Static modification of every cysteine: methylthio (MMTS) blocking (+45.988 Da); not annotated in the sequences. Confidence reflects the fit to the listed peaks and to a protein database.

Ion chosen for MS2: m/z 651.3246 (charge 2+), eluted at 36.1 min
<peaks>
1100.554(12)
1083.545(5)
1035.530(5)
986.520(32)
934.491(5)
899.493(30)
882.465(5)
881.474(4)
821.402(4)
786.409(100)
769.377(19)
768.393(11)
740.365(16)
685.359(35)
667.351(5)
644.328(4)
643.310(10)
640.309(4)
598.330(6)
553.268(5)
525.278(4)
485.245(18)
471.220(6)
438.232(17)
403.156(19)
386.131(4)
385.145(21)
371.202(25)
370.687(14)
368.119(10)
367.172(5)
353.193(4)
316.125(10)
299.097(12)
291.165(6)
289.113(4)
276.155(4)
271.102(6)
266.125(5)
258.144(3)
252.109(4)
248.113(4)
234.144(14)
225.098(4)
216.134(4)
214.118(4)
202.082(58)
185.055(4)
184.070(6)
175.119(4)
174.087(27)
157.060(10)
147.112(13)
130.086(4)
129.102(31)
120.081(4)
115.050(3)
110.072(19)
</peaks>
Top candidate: NSNSITSLNHSK
Estimated confidence: near certain
Close rivals: none in contention
Molecular formula: C52H88N18O21
Theoretical neutral mass: 1300.6371 Da
Precursor error: -1.9 ppm
Taxon: Saccharomyces cerevisiae
Precursor neutral mass: 1300.635 Da
Residues the ladder does not order: N1-S2
Fragment assignments:
| m/z | ion |
|---|---|
| 147.112 | y1 +K |
| 234.144 | y2 +S |
| 371.202 | y3 +H |
| 485.245 | y4 +N |
| 598.330 | y5 +L |
| 685.359 | y6 +S |
| 786.409 | y7 +T |
| 899.493 | y8 +I |
| 986.520 | y9 +S |
| 1100.554 | y10 +N |
| 202.082 | b2 +NS |
| 316.125 | b3 +N |
| 403.156 | b4 +S |
| 129.102 | y1-H2O |
| 130.086 | y1-NH3 |
| 216.134 | y2-H2O |
| 353.193 | y3-H2O |
| 667.351 | y6-H2O |
| 768.393 | y7-H2O |
| 769.377 | y7-NH3 |
| 881.474 | y8-H2O |
| 882.465 | y8-NH3 |
| 1083.545 | y10-NH3 |
| 184.070 | b2-H2O |
| 185.055 | b2-NH3 |
| 299.097 | b3-NH3 |
| 385.145 | b4-H2O |
| 386.131 | b4-NH3 |
| 174.087 | a2 |
| 225.098 | int HS |
| 252.109 | int NH |
| 271.102 | int SNS-H2O |
| 289.113 | int SNS |
| 110.072 | immonium H |

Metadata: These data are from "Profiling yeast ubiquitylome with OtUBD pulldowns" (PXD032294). The material is from Saccharomyces cerevisiae. Recorded for this sample: material: whole cell lysate, affinity pulldown eluate; medium: YPD; time: mid-exponential phase. The proteins were cleaved with trypsin. Source instrument: Q Exactive.